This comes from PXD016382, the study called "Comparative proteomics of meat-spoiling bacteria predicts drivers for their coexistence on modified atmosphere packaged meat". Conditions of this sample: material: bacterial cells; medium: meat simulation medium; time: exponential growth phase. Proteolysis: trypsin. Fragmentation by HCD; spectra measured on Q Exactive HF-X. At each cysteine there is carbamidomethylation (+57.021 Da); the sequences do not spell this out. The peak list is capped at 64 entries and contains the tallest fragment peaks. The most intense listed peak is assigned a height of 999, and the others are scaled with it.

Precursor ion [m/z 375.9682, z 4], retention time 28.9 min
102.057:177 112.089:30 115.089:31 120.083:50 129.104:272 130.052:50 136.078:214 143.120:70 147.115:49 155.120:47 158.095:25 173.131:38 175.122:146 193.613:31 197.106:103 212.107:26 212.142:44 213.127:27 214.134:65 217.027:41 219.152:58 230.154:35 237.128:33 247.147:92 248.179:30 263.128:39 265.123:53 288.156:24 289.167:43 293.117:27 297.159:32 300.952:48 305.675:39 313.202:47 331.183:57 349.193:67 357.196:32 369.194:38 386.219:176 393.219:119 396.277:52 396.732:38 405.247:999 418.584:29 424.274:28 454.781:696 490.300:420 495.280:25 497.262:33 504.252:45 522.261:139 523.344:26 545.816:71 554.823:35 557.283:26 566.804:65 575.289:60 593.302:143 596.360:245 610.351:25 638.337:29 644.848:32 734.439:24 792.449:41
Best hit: KTYEAVGRPLPNR
Certainty: 99%
Could also be: none
Modifications: none | Precursor mass error: +15.2 ppm | Cleavages seen: 9 of 12 | Neutral mass: 1499.844 Da
Peak assignments: 405.247 (y7++); 454.781 (y8++); 490.300 (y9++); 596.360 (y5); 136.078 (Imm-Y); 102.057 (Imm-E); 386.219 (y3); 175.122 (y1); 593.302 (b5); 522.261 (b4); 393.219 (b3); 545.816 (y10-H2O++); 214.134 (GR internal); 575.289 (b5-H2O); 265.123 (TY internal); 313.202 (VGR internal); 504.252 (b4-H2O); 212.142 (b2-H2O); 289.167 (y2); 369.194 (y3-NH3); 396.732 (y7-NH3++); 230.154 (b2); 554.823 (y10++); 237.128 (TY-CO internal); 193.613 (y3++); 112.089 (Imm-R-NH3); 424.274 (GRPL internal); 213.127 (b2-NH3); 293.117 (YE internal); 212.107 (PN internal); 158.095 (y1-NH3)